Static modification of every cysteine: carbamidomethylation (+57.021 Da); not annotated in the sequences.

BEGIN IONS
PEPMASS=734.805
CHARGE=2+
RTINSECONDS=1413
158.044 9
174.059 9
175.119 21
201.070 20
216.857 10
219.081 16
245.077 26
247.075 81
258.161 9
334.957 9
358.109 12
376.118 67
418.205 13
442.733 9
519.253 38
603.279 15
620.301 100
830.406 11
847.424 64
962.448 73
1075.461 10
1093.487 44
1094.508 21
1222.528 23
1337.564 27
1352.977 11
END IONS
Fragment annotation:
* 175.119 = y1
* 418.205 = y3
* 519.253 = y4
* 620.301 = y5
* 847.424 = y7
* 962.448 = y8
* 1093.487 = y9
* 1222.528 = y10
* 1337.564 = y11
* 247.075 = b2
* 376.118 = b3
* 603.279 = y5-NH3
* 830.406 = y7-NH3
* 358.109 = b3-H2O
* 219.081 = a2
* 245.077 = internal DE
Putative peptide: MDEMDNLTTNER - secure, 99%
Chemical formula: C56H93N17O25S2 | Calculated mass: 1467.5970 Da | Order not fixed by the main ion series: N6-L7, N10-E11

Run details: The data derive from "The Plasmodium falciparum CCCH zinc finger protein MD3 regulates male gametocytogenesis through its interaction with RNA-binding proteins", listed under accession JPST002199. BioID proximity labelling in gametocytes, streptavidin enrichment of biotinylated proteins, then LC-MS/MS proteomics. Experimental condition: organism: Plasmodium falciparum. The proteins were cleaved with trypsin. The experiment used HCD for fragmentation.